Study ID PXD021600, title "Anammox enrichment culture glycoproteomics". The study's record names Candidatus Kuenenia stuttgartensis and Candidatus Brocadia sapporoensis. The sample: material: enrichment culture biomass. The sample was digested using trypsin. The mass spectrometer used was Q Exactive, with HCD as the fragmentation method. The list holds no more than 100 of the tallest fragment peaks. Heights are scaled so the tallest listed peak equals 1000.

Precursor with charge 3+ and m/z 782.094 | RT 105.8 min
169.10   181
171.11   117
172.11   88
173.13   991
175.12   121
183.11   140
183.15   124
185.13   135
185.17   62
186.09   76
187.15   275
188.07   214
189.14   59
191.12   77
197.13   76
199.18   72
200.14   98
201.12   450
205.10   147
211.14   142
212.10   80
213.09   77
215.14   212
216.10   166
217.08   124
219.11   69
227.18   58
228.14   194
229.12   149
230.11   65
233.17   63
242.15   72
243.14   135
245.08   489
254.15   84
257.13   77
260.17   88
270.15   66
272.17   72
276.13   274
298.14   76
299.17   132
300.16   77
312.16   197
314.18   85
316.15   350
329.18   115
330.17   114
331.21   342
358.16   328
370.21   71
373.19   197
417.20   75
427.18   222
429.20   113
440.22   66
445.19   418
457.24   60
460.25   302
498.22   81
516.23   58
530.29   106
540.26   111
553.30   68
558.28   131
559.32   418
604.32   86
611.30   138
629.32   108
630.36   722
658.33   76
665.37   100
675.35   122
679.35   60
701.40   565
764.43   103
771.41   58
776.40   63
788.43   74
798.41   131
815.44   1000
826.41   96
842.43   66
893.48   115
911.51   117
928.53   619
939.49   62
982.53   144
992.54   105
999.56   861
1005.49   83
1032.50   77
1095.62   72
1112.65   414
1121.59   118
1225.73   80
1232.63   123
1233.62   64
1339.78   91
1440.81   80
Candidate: SIDEIAFQTNLLALNAAVEAAR(me) - fairly confident, 85%
Mods: methylation on R22
Elemental formula: C103H170N28O34
Calculated mass: 2343.2434 Da
Intensity explained: 77%
Observed mass: 2343.260 Da
Order taken from the database: S1-I2, F7-Q8
Peak labels: {"internal-AV": 171.11, "y1-NH3": 172.11, "a2": 173.13, "b2-H2O": 183.11, "internal-IA": 185.13, "internal-NA": 186.09, "y1": 189.14, "internal-AF-CO": 191.12, "internal-LL-CO": 199.18, "internal-NL-CO": 200.14, "b2": 201.12, "internal-QT-H2O": 212.10, "internal-EI-CO": 215.14, "internal-TN": 216.10, "internal-DE-CO": 217.08, "internal-AF": 219.11, "internal-LL": 227.18, "internal-NL": 228.14, "internal-ID": 229.12, "internal-QT": 230.11, "internal-AAV": 242.15, "internal-EI": 243.14, "internal-DE": 245.08, "internal-NAA": 257.13, "y2": 260.17, "internal-FQ": 276.13, "b3-H2O": 298.14, "internal-ALN": 299.17, "internal-AVE": 300.16, "y3-NH3": 314.18, "b3": 316.15, "internal-TNL": 329.18, "y3": 331.21, "internal-IDE": 358.16, "internal-ALNA": 370.21, "a4": 417.20, "b4-H2O": 427.18, "internal-DEIA": 429.20, "b4": 445.19, "internal-QTNL": 457.24, "y4": 460.25, "b5-H2O": 540.26, "b5": 558.28, "y5": 559.32, "b6-H2O": 611.30, "b6": 629.32, "y6": 630.36, "y7": 701.40, "y8-NH3": 798.41, "y8": 815.44, "y9-NH3": 911.51, "y9": 928.53, "y10-NH3": 982.53, "y10": 999.56, "b9": 1005.49, "y11-NH3": 1095.62, "y11": 1112.65, "y12": 1225.73, "b11": 1232.63, "y13": 1339.78, "y14": 1440.81}